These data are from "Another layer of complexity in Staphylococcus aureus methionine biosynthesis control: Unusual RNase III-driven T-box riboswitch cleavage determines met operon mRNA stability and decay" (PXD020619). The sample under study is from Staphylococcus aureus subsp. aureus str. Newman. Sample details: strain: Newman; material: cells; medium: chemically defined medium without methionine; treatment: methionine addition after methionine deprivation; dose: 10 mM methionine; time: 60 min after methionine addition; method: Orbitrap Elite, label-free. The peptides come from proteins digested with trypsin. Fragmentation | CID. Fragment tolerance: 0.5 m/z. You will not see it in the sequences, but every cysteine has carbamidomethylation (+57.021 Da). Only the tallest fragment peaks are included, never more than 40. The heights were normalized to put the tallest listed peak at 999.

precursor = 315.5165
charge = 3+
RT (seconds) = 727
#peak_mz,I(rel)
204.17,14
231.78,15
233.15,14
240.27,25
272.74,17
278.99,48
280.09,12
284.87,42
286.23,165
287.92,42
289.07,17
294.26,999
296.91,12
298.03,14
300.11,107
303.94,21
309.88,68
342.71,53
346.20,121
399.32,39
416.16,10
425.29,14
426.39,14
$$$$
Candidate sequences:
  M[Oxidation]LKPIGNR (high, 99%)
Modified residues: oxidation on M1
Elemental formula: C40H73N13O11S
Explained intensity: 20%
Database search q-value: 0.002
From protein: Co-chaperonin GroES (groES, A6QIM8)
Precursor neutral mass: 943.528 Da
Residues whose order the peaks leave open: P4-I5, G6-R8
Fragment ions: 346.20 y3 +GNR | 278.99 y5^2+ +PI | 342.71 y6^2+ +K | 399.32 y7^2+ +L | 300.11 b5^2+